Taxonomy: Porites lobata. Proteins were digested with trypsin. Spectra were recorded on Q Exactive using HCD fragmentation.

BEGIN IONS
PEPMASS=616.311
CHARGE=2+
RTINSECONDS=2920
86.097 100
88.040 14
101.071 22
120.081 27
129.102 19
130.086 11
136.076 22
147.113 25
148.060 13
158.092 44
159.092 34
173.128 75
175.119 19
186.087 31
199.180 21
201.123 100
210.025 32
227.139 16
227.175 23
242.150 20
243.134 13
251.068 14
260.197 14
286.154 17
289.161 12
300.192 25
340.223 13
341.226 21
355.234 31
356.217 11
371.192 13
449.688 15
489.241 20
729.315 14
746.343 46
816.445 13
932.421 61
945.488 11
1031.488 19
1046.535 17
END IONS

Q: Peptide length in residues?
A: 10 residues.

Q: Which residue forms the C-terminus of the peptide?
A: That is arginine (R).

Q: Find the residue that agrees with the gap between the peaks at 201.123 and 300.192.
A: Observed difference: 99.069. Matching residue: valine (V). Residue mass: 99.068.

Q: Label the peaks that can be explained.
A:
201.123 b(2)+
86.097 imm L/I
173.128 a(2)+
932.421 y(7)+
746.343 y(6)+
158.092 y(1)-NH3+
159.092 imm W
300.192 b(3)+
101.071 imm Q
489.241 y(4)+
1031.488 y(8)+
175.119 y(1)+
286.154 VW internal
729.315 y(6)-NH3+
289.161 y(2)+

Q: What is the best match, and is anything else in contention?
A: SLVWQEAENR
Confidence in the match: good
Other possibilities: none

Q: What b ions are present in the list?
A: b2 and b3.

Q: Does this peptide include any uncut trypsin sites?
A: No, none.